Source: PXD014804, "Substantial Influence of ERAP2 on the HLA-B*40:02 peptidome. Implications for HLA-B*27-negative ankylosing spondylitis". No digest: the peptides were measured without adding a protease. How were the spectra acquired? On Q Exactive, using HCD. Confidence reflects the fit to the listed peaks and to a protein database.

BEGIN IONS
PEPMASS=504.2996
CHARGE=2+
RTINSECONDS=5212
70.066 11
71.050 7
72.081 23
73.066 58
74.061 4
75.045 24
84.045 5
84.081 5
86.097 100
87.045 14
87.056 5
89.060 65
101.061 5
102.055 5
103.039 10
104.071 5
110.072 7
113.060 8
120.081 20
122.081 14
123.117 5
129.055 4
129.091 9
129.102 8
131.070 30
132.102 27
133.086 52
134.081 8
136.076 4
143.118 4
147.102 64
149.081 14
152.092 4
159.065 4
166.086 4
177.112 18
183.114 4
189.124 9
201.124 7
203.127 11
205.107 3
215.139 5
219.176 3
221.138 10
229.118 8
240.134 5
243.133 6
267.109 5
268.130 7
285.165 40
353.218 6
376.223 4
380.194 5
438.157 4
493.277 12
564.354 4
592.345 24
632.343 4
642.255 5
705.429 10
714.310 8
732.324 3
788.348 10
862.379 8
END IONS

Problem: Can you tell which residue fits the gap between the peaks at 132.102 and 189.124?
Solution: The residue mass of glycine (G) is 57.021, which matches the gap of 57.022.

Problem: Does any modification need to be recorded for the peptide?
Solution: Nope.

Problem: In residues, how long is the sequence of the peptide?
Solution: Residues: 9.

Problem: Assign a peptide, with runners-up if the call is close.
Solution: HELLVLNGL (very likely) or LLHEVLNGL (long shot)
More than one sequence is compatible with the scan.

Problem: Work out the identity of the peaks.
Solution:
72.08 → immonium V
84.05 → immonium E-H2O
86.10 → immonium L/I
87.06 → immonium N
102.06 → immonium E
110.07 → immonium H
132.10 → y1
189.12 → y2
267.11 → b2
353.22 → b6 2+
380.19 → b3
493.28 → b4
564.35 → a5
592.35 → b5
705.43 → b6